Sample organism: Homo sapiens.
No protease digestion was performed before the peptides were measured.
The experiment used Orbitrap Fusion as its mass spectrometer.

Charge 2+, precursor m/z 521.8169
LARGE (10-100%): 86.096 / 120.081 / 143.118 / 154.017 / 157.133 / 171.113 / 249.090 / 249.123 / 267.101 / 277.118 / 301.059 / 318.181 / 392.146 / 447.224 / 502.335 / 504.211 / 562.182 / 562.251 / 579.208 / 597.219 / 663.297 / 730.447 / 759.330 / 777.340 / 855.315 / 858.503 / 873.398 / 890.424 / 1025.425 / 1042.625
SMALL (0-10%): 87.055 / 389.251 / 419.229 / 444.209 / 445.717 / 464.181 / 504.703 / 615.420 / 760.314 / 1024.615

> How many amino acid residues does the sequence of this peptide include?
Peptide length = 9 residues.

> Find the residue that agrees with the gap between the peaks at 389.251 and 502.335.
They sit 113.084 apart, and that matches leucine or isoleucine (L/I) (residue mass 113.084).

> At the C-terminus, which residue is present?
Leucine or isoleucine [L/I].

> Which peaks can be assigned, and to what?
mz,ion
86.096,immonium L/I
1042.625,precursor+
858.503,y7+
730.447,y6+
502.335,y4+
157.133,a2+
615.420,y5+
389.251,y3+

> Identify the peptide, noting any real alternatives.
ALQDLLRTL - 99%

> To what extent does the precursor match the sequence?
The computed m/z is 521.8164; the error is therefore +1.0 ppm.